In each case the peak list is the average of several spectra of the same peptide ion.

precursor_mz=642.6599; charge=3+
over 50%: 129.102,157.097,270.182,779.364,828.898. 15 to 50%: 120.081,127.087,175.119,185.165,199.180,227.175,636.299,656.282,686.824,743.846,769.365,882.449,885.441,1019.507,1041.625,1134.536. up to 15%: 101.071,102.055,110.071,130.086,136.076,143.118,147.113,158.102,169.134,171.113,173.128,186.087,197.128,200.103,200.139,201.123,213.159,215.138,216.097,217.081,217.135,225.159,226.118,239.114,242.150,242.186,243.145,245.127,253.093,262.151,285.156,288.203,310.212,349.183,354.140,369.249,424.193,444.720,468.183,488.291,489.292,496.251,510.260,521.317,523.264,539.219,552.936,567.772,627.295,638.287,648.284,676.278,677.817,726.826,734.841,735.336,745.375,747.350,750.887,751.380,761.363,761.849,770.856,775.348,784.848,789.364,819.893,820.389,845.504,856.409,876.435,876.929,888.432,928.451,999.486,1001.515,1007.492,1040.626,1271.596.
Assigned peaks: y1 175.119, y2 262.151, y3 349.183, y4 496.251, y5 656.282, y6 769.365, y7 882.449, y8 1019.507, y8++ 510.260, y9 1134.536, y9++ 567.772, y10 1271.596, y10++ 636.299, y11++ 686.824, y12++ 743.846, y13++ 779.364, y14++ 828.898, y14+++ 552.936, y15++ 885.441, b1 157.097, b2 270.182, b3 369.249, b15++ 876.435, y2-NH3 245.127, y10-H2O++ 627.295, y11-H2O++ 677.817, y12-H2O++ 734.841, y12-NH3++ 735.336, y13-NH3++ 770.856, y14-H2O++ 819.893, y14-NH3++ 820.389, y15-NH3++ 876.929, a1 129.102, a2 242.186, int(VA-CO) 143.118, int(VA) 171.113, int(LV-CO) 185.165, int(AN) 186.087, int(IL-CO) 199.180, int(LV) 213.159, int(NT) 216.097, int(IL) 227.175, int(TH) 239.114, int(HD) 253.093, int(VAN) 285.156, int(THD) 354.140, int(ANTH) 424.193, int(NTHD) 468.183, H immonium 110.071, F immonium 120.081, b1 isotope 158.102
Likeliest peptide: (+43.01)-LLVANTHDHILC(+57.02)FSSR, very high
Chemical formula: C83H132N26O25S
Theoretical neutral mass: 1924.9578 Da
Intensity explained: 76%
Bond coverage: 15 of 15
From protein: DNA gyrase subunit A (gyrA, P0AES4)

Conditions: Sampled organism(s): Escherichia coli. MS2 fragmentation method: HCD.